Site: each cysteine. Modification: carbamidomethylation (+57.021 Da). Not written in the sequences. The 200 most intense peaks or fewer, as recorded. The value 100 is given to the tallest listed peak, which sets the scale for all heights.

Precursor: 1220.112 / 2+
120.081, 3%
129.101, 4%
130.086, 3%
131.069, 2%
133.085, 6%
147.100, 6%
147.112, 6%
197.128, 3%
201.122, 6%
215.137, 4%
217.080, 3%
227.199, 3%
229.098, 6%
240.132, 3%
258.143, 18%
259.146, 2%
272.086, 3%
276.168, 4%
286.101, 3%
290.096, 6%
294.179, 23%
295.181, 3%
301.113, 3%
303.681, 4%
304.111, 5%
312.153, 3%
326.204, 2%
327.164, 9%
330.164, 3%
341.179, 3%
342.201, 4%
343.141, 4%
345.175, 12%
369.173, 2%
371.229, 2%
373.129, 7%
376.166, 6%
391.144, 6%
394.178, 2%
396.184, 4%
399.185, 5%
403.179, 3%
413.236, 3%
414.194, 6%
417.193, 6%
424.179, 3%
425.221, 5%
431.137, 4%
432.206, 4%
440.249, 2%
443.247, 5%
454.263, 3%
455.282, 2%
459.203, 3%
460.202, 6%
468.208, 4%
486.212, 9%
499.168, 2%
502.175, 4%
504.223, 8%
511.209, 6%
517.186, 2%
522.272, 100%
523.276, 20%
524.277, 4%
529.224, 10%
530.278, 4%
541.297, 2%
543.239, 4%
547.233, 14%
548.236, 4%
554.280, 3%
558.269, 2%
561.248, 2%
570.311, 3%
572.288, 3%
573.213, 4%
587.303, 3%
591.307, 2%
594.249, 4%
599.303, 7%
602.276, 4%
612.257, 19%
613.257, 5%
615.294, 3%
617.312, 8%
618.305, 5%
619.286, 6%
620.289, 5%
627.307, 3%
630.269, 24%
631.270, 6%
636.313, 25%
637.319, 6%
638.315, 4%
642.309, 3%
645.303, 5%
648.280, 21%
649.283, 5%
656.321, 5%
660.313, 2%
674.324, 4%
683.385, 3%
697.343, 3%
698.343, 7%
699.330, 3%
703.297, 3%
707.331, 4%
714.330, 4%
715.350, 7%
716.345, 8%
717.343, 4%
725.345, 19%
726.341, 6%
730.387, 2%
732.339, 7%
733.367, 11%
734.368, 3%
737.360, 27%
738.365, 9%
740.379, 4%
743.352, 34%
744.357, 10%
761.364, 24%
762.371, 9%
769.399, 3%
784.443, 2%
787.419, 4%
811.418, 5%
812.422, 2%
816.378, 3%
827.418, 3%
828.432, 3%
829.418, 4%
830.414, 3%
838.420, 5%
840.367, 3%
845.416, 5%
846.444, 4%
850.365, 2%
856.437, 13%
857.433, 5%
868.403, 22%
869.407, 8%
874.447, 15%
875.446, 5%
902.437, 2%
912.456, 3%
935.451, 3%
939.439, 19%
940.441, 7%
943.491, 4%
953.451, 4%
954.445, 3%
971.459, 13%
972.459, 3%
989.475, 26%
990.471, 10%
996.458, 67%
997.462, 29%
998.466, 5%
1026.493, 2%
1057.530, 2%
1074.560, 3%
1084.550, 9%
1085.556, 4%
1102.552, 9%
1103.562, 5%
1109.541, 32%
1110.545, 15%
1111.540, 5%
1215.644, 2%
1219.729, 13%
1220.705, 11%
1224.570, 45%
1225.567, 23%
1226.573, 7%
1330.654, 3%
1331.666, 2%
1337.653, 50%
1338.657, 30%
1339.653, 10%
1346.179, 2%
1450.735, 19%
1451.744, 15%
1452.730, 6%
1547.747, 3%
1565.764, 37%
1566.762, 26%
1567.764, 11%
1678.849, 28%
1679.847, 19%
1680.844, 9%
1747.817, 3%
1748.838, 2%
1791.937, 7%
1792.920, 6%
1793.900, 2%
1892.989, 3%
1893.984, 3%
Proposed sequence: SGLSSDTLLDILDLGAMTNPMFK
Match probability: 0.99
Molecular formula: C106H175N25O36S2
Explained intensity: 74%
Cleavages seen: 20 of 22
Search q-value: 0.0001
What each peak is: 120.081 is immonium F | 129.101 is y1-H2O | 130.086 is y1-NH3 | 147.112 is y1 | 197.128 is internal TL-H2O | 201.122 is internal LS | 215.137 is internal TL | 217.080 is internal DT | 229.098 is internal PM | 240.132 is b3-H2O | 258.143 is b3 | 259.146 is b3 M+1 | 272.086 is internal SSD-H2O | 276.168 is y2-H2O | 286.101 is internal SDT-H2O | 290.096 is internal SSD | 294.179 is y2 | 295.181 is y2 M+1 | 304.111 is internal SDT | 312.153 is internal DTL-H2O | 327.164 is b4-H2O | 330.164 is internal DTL | 342.201 is internal LLD | 343.141 is internal NPM | 345.175 is b4 | 376.166 is internal PMF | 391.144 is internal SSDT | 403.179 is internal LSSD | 414.194 is b5-H2O | 417.193 is internal SDTL | 425.221 is y3 | 432.206 is b5 | 443.247 is internal DTLL | 455.282 is internal LLDI | 522.272 is y4 | 523.276 is y4 M+1 | 524.277 is y4 M+2 | 529.224 is b6-H2O | 547.233 is b6 | 548.236 is b6 M+1 | 619.286 is y5-NH3 | 620.289 is a7 | 630.269 is b7-H2O | 631.270 is b7-H2O M+1 | 636.313 is y5 | 637.319 is y5 M+1 | 648.280 is b7 | 649.283 is b7 M+1 | 733.367 is a8 | 734.368 is a8 M+1 | 737.360 is y6 | 738.365 is y6 M+1 | 743.352 is b8-H2O | 744.357 is b8-H2O M+1 | 761.364 is b8 | 762.371 is b8 M+1 | 856.437 is b9-H2O | 857.433 is b9-H2O M+1 | 868.403 is y7 | 869.407 is y7 M+1 | 874.447 is b9 | 875.446 is b9 M+1 | 939.439 is y8 | 940.441 is y8 M+1 | 971.459 is b10-H2O | 972.459 is b10-H2O M+1 | 989.475 is b10 | 990.471 is b10 M+1 | 996.458 is y9 | 997.462 is y9 M+1 | 998.466 is y9 M+2 | 1074.560 is a11 | 1084.550 is b11-H2O | 1085.556 is b11-H2O M+1 | 1102.552 is b11 | 1103.562 is b11 M+1 | 1109.541 is y10 | 1110.545 is y10 M+1 | 1111.540 is y10 M+2 | 1215.644 is b12 | 1224.570 is y11 | 1225.567 is y11 M+1 | 1226.573 is y11 M+2 | 1330.654 is b13 | 1331.666 is b13 M+1 | 1337.653 is y12 | 1338.657 is y12 M+1 | 1339.653 is y12 M+2 | 1450.735 is y13 | 1451.744 is y13 M+1 | 1547.747 is y14-H2O | 1565.764 is y14 | 1566.762 is y14 M+1 | 1567.764 is y14 M+2 | 1678.849 is y15 | 1679.847 is y15 M+1 | 1680.844 is y15 M+2 | 1791.937 is y16 | 1892.989 is y17 | 1893.984 is y17 M+1

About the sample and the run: The analysed material came from Arabidopsis thaliana. The peptides result from digestion with trypsin. Fragmentation was carried out by HCD, with LTQ as the instrument.